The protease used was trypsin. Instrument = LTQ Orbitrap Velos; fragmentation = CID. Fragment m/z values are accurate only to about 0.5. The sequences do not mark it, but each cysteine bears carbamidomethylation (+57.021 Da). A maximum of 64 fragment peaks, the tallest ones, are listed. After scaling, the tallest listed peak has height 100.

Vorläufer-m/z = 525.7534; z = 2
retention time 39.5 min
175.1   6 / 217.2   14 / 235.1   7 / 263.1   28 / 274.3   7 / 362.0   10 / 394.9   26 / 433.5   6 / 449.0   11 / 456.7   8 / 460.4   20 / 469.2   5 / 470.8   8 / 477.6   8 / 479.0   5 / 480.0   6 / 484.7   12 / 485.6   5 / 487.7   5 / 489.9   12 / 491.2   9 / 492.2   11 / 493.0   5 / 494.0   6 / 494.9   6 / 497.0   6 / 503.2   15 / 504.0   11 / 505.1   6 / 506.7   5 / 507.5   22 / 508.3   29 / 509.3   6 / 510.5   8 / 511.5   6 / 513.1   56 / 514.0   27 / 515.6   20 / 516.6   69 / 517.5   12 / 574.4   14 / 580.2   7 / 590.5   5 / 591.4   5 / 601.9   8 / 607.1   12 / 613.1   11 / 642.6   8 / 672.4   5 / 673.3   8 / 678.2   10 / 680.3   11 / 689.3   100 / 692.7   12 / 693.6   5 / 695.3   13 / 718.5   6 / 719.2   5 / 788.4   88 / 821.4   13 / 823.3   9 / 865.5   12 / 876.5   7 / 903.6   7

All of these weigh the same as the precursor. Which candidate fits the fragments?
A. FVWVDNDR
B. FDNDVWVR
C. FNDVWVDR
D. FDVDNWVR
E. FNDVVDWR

(D)
A count of matched b and y ions gives 4 for A, 10 for B, 4 for C, 13 for D and 4 for E.

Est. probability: 99%
Explained peaks:
- y5, 689.3
- y6, 788.4
- precursor-H2O^2, 516.6
- b2, 263.1
- y6^2, 394.9
- y3, 460.4
- y4, 574.4
- a2, 235.1
- y2, 274.3
- b7, 876.5
- y7, 903.6
- y1, 175.1
- y5-NH3, 672.4